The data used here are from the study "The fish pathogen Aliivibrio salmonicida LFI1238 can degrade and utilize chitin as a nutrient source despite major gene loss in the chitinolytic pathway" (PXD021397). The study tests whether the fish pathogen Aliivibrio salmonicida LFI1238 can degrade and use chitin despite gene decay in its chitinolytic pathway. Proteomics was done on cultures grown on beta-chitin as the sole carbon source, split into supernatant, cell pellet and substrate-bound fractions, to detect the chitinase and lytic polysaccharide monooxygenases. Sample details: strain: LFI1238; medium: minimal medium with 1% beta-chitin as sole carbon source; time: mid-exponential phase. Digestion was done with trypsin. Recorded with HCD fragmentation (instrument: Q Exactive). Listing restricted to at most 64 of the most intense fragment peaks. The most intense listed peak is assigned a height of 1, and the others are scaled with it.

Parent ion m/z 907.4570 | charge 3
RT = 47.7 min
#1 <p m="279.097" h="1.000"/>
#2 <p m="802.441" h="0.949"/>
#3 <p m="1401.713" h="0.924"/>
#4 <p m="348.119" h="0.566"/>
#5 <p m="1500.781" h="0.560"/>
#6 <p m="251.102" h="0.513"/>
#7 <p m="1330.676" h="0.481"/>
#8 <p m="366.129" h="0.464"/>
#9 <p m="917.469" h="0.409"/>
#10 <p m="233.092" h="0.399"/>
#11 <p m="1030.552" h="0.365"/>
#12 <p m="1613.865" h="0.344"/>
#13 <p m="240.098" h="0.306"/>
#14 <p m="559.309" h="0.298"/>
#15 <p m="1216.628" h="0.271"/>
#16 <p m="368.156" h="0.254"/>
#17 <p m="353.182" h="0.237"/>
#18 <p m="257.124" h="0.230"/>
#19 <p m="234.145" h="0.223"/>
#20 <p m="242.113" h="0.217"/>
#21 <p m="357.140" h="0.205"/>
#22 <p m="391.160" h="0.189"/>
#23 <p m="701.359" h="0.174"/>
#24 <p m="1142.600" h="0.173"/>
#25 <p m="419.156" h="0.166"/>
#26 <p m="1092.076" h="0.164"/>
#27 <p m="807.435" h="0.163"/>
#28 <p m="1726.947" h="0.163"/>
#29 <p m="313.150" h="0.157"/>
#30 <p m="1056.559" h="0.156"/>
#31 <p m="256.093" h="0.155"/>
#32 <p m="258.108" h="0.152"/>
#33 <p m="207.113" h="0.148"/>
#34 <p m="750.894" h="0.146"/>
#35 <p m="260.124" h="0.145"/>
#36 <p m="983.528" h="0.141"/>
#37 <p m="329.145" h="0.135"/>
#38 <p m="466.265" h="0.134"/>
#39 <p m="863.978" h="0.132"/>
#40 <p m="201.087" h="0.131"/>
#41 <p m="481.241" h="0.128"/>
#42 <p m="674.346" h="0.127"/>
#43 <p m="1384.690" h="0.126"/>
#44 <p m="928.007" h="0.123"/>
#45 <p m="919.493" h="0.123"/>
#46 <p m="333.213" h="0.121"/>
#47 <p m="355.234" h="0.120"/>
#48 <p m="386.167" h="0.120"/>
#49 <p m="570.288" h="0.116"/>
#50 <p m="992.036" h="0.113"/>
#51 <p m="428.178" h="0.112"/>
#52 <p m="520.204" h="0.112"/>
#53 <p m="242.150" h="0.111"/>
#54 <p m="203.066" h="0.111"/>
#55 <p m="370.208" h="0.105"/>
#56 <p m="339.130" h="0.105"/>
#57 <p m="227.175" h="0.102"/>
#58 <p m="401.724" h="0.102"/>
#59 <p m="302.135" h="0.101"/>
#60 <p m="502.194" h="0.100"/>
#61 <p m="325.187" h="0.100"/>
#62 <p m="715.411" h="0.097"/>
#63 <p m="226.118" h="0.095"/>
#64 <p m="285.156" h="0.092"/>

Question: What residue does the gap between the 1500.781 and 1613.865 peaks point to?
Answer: The difference is 113.084, which corresponds to leucine or isoleucine (L/I), residue mass 113.084.

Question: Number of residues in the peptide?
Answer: A total of 24 residues.

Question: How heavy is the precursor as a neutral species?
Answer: The neutral mass is 2719.349 Da, from (m/z − 1.00728) × 3.

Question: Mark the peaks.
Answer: 234.145 (y2) | 333.213 (y3) | 559.309 (y5) | 715.411 (y6) | 802.441 (y7) | 401.724 (y7^2) | 917.469 (y8) | 1030.552 (y9) | 1216.628 (y10) | 1330.676 (y11) | 1401.713 (y12) | 701.359 (y12^2) | 1500.781 (y13) | 750.894 (y13^2) | 1613.865 (y14) | 807.435 (y14^2) | 1726.947 (y15) | 863.978 (y15^2) | 928.007 (y16^2) | 992.036 (y17^2) | 1056.559 (y18^2) | 1092.076 (y19^2) | 1142.600 (y20^2) | 279.097 (b2) | 366.129 (b3) | 1384.690 (y12-NH3) | 919.493 (y16-NH3^2) | 983.528 (y17-NH3^2) | 348.119 (b3-H2O) | 419.156 (b4-H2O) | 520.204 (b5-H2O) | 251.102 (a2) | 201.087 (internal AE) | 203.066 (internal DS) | 227.175 (internal LL) | 240.098 (internal EQ-H2O) | 242.113 (internal SAT-H2O) | 242.150 (internal QL) | 257.124 (internal QQ) | 258.108 (internal EQ) | 260.124 (internal SAT) | 285.156 (internal VAN) | 302.135 (internal TAE) | 329.145 (internal AEQ) | 355.234 (internal QLL) | 368.156 (internal EQQ-H2O) | 370.208 (internal QQL) | 386.167 (internal EQQ)

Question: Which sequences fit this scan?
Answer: YDSATAEQQLLVANWLDSRPEVSK
Certainty: very strong

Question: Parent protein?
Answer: DUF469 domain-containing protein (VSAL_I1301, B6EK36), residues 77 to 100.

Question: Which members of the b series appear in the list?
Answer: b2 and b3.